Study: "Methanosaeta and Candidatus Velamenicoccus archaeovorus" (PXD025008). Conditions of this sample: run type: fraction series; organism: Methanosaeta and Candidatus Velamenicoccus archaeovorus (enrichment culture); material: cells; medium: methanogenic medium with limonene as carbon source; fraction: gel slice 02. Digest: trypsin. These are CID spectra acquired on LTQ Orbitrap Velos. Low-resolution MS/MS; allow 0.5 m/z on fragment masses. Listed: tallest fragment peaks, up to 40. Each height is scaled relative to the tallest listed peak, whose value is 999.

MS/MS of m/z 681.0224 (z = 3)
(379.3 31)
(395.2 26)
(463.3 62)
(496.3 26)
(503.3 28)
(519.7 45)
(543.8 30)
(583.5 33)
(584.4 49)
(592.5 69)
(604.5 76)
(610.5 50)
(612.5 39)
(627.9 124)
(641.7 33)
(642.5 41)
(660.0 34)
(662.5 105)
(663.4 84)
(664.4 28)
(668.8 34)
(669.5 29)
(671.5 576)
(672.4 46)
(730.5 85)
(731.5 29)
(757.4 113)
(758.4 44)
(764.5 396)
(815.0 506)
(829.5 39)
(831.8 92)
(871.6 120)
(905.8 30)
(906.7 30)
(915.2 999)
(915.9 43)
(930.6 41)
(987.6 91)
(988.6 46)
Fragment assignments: 519.7 (y9^2), 584.4 (y10^2), 627.9 (y11^2), 671.5 (y12^2), 764.5 (y13^2), 815.0 (y14^2), 871.6 (y15^2), 915.2 (y16^2), 662.5 (y12-H2O^2), 395.2 (b4-H2O), 496.3 (b5-H2O)
Ranking:
1. LVSITWSSELPHLM(+15.99)QGAR	0.99
Modifications: oxidation on M14
Chemical formula: C90H145N25O27S
Monoisotopic mass: 2040.0462 Da
Bond coverage: 8 of 17
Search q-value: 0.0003
Measured neutral mass: 2040.045 Da